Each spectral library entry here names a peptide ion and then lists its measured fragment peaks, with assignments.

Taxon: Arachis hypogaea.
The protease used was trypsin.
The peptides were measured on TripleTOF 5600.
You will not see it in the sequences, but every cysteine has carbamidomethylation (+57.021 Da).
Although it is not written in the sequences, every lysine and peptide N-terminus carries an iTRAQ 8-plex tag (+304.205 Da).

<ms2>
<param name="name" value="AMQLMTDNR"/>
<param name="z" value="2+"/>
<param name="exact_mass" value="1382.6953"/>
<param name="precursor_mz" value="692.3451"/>
<peaks>
<pt x="141.095" intensity="28"/>
<pt x="143.099" intensity="21"/>
<pt x="143.111" intensity="15"/>
<pt x="145.099" intensity="16"/>
<pt x="145.111" intensity="19"/>
<pt x="147.111" intensity="20"/>
<pt x="149.115" intensity="15"/>
<pt x="161.114" intensity="27"/>
<pt x="162.099" intensity="22"/>
<pt x="163.112" intensity="29"/>
<pt x="165.119" intensity="15"/>
<pt x="175.120" intensity="44" ann="y1+"/>
<pt x="201.184" intensity="77"/>
<pt x="203.188" intensity="22"/>
<pt x="205.187" intensity="20"/>
<pt x="219.193" intensity="49"/>
<pt x="223.203" intensity="17"/>
<pt x="251.138" intensity="15"/>
<pt x="255.109" intensity="16"/>
<pt x="272.132" intensity="55" ann="y2-NH3+"/>
<pt x="272.145" intensity="24"/>
<pt x="289.109" intensity="16"/>
<pt x="289.164" intensity="403" ann="y2+"/>
<pt x="304.225" intensity="22"/>
<pt x="305.209" intensity="29"/>
<pt x="331.147" intensity="21"/>
<pt x="348.254" intensity="15" ann="a1+"/>
<pt x="376.246" intensity="131" ann="b1+"/>
<pt x="376.262" intensity="42"/>
<pt x="451.329" intensity="25"/>
<pt x="505.247" intensity="26"/>
<pt x="507.294" intensity="56" ann="b2+"/>
<pt x="635.347" intensity="69" ann="b3+"/>
<pt x="636.279" intensity="31" ann="y5+"/>
<pt x="636.331" intensity="19"/>
<pt x="683.830" intensity="17" ann="precursor-NH3++"/>
<pt x="748.425" intensity="43" ann="b4+"/>
<pt x="749.352" intensity="23" ann="y6+"/>
<pt x="749.389" intensity="15"/>
<pt x="859.424" intensity="26" ann="y7-H2O+"/>
<pt x="860.386" intensity="16" ann="y7-NH3+"/>
<pt x="866.494" intensity="16"/>
<pt x="877.420" intensity="29" ann="y7+"/>
<pt x="879.465" intensity="23" ann="b5+"/>
<pt x="1008.415" intensity="24"/>
<pt x="1008.459" intensity="105" ann="y8+"/>
<pt x="1008.493" intensity="23"/>
<pt x="1062.495" intensity="17"/>
<pt x="1079.478" intensity="160"/>
<pt x="1079.503" intensity="173"/>
<pt x="1079.552" intensity="27"/>
<pt x="1080.530" intensity="22"/>
<pt x="1095.506" intensity="40"/>
<pt x="1095.553" intensity="99" ann="b7+"/>
<pt x="1095.591" intensity="28"/>
<pt x="1161.506" intensity="21"/>
<pt x="1165.496" intensity="36"/>
<pt x="1165.540" intensity="15"/>
<pt x="1225.620" intensity="15"/>
<pt x="1235.619" intensity="18"/>
<pt x="1239.581" intensity="31"/>
<pt x="1241.576" intensity="29"/>
<pt x="1365.703" intensity="42"/>
<pt x="1383.698" intensity="999" ann="precursor+"/>
</peaks>
</ms2>
Posterior probability: 0.99

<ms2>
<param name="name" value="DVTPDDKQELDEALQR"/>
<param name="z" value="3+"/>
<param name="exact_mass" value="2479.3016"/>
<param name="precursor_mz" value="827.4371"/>
<peaks>
<pt x="141.107" intensity="101"/>
<pt x="143.102" intensity="155"/>
<pt x="145.102" intensity="100"/>
<pt x="145.110" intensity="108"/>
<pt x="147.111" intensity="135"/>
<pt x="159.111" intensity="135"/>
<pt x="161.113" intensity="250"/>
<pt x="162.099" intensity="182"/>
<pt x="163.107" intensity="142"/>
<pt x="169.137" intensity="121"/>
<pt x="175.124" intensity="351"/>
<pt x="179.127" intensity="138"/>
<pt x="188.118" intensity="95"/>
<pt x="201.187" intensity="575"/>
<pt x="203.189" intensity="203"/>
<pt x="219.197" intensity="519"/>
<pt x="221.195" intensity="94"/>
<pt x="223.204" intensity="96"/>
<pt x="245.081" intensity="108"/>
<pt x="266.154" intensity="108"/>
<pt x="279.083" intensity="350"/>
<pt x="286.155" intensity="194" ann="y2-NH3+"/>
<pt x="307.078" intensity="209"/>
<pt x="324.114" intensity="89"/>
<pt x="358.750" intensity="108"/>
<pt x="365.207" intensity="166"/>
<pt x="420.240" intensity="999" ann="b1+"/>
<pt x="435.134" intensity="108"/>
<pt x="435.146" intensity="101"/>
<pt x="451.320" intensity="175"/>
<pt x="481.228" intensity="92"/>
<pt x="487.297" intensity="251" ann="y4+"/>
<pt x="498.280" intensity="123"/>
<pt x="519.302" intensity="419" ann="b2+"/>
<pt x="522.361" intensity="222"/>
<pt x="576.309" intensity="123"/>
<pt x="602.334" intensity="130" ann="b3-H2O+"/>
<pt x="616.335" intensity="554" ann="y5+"/>
<pt x="619.389" intensity="162"/>
<pt x="619.395" intensity="186"/>
<pt x="619.409" intensity="358"/>
<pt x="620.346" intensity="202"/>
<pt x="620.365" intensity="95" ann="b3+"/>
<pt x="684.357" intensity="115"/>
<pt x="716.457" intensity="955"/>
<pt x="731.365" intensity="150" ann="y6+"/>
<pt x="844.444" intensity="155" ann="y7+"/>
<pt x="887.490" intensity="134"/>
<pt x="930.979" intensity="113" ann="y13++"/>
<pt x="947.470" intensity="141" ann="b6+"/>
<pt x="973.456" intensity="100"/>
<pt x="973.507" intensity="129" ann="y8+"/>
<pt x="1016.511" intensity="94"/>
<pt x="1088.528" intensity="168"/>
<pt x="1088.564" intensity="94"/>
<pt x="1089.044" intensity="108"/>
<pt x="1101.522" intensity="215"/>
<pt x="1147.580" intensity="189"/>
<pt x="1147.625" intensity="156"/>
<pt x="1229.624" intensity="116"/>
<pt x="1533.830" intensity="296" ann="y10+"/>
<pt x="1636.830" intensity="108"/>
<pt x="1648.895" intensity="164" ann="y11+"/>
<pt x="1652.925" intensity="93"/>
</peaks>
</ms2>
Posterior probability: 0.99

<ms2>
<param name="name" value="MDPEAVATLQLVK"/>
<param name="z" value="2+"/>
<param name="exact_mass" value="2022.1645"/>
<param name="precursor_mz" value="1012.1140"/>
<peaks>
<pt x="138.061" intensity="23"/>
<pt x="141.098" intensity="34"/>
<pt x="143.101" intensity="55"/>
<pt x="145.108" intensity="34"/>
<pt x="147.110" intensity="43"/>
<pt x="163.106" intensity="27"/>
<pt x="188.111" intensity="23"/>
<pt x="201.182" intensity="88"/>
<pt x="205.191" intensity="20"/>
<pt x="219.192" intensity="53"/>
<pt x="304.223" intensity="24"/>
<pt x="305.210" intensity="33" ann="tag ion"/>
<pt x="355.153" intensity="20"/>
<pt x="376.250" intensity="27"/>
<pt x="397.221" intensity="27"/>
<pt x="408.269" intensity="25"/>
<pt x="436.253" intensity="105" ann="b1+"/>
<pt x="451.318" intensity="185" ann="y1+"/>
<pt x="468.225" intensity="23"/>
<pt x="468.265" intensity="27"/>
<pt x="516.234" intensity="20"/>
<pt x="550.270" intensity="38"/>
<pt x="550.381" intensity="47" ann="y2+"/>
<pt x="551.252" intensity="50"/>
<pt x="551.263" intensity="263"/>
<pt x="551.272" intensity="183" ann="b2+"/>
<pt x="551.288" intensity="220"/>
<pt x="553.303" intensity="24"/>
<pt x="581.284" intensity="19"/>
<pt x="584.326" intensity="21"/>
<pt x="663.464" intensity="30" ann="y3+"/>
<pt x="733.387" intensity="21"/>
<pt x="751.396" intensity="20"/>
<pt x="777.360" intensity="34" ann="b4+"/>
<pt x="802.375" intensity="20"/>
<pt x="823.411" intensity="20"/>
<pt x="848.390" intensity="27"/>
<pt x="848.404" intensity="30" ann="b5+"/>
<pt x="848.423" intensity="50"/>
<pt x="903.006" intensity="27"/>
<pt x="947.477" intensity="76" ann="b6+"/>
<pt x="949.445" intensity="24"/>
<pt x="993.988" intensity="27"/>
<pt x="1003.554" intensity="21" ann="precursor-NH3++"/>
<pt x="1005.683" intensity="30"/>
<pt x="1018.544" intensity="47"/>
<pt x="1076.691" intensity="53" ann="y7+"/>
<pt x="1077.711" intensity="22"/>
<pt x="1102.584" intensity="25"/>
<pt x="1119.507" intensity="23"/>
<pt x="1169.702" intensity="28"/>
<pt x="1213.588" intensity="24"/>
<pt x="1232.649" intensity="31" ann="b9+"/>
<pt x="1246.803" intensity="25" ann="y9+"/>
<pt x="1359.702" intensity="19"/>
<pt x="1360.733" intensity="27" ann="b10+"/>
<pt x="1472.860" intensity="27"/>
<pt x="1472.878" intensity="115"/>
<pt x="1472.893" intensity="76" ann="y11+"/>
<pt x="1472.940" intensity="93"/>
<pt x="1473.766" intensity="32" ann="b11+"/>
<pt x="1474.792" intensity="20"/>
<pt x="2023.153" intensity="999" ann="precursor+"/>
<pt x="2023.224" intensity="349"/>
</peaks>
</ms2>
Posterior probability: 0.99